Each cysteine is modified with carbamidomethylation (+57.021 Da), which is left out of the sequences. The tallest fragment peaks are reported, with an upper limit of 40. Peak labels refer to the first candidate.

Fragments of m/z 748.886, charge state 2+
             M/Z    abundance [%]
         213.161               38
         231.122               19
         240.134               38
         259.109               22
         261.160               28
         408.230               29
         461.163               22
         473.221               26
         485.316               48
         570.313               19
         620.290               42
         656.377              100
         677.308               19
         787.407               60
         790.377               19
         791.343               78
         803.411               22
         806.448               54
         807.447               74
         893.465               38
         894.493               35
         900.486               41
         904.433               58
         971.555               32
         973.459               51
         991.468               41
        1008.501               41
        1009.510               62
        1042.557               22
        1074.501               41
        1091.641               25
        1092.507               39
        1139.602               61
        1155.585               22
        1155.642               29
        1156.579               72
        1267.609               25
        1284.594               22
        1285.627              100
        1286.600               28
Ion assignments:
261.160	y2
408.230	y3
806.448	y7
893.465	y8
1008.501	y9
1155.585	y10
1284.594	y11
213.161	b2
991.468	y9-NH3
1267.609	y11-NH3
Sequence: IVEFDSPSTLFNK - 0.99
Elemental formula: C69H105N15O22 | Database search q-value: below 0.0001 | Stretches of unproven order: I1-V2, P7-L10, N12-K13

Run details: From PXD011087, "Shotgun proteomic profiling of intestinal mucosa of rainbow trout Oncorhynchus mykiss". The sample is from Oncorhynchus mykiss. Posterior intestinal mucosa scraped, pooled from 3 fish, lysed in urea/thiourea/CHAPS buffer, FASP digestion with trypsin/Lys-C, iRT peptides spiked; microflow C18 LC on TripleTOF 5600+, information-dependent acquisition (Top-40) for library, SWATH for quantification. The sample: material: posterior intestinal mucosa; treatment: Yersinia ruckeri biotype 2 (A7959-11) bath exposure; time: 3 days post exposure; extract: FASP tryptic digest. enzyme=trypsin. For these measurements the instrument was TripleTOF 5600.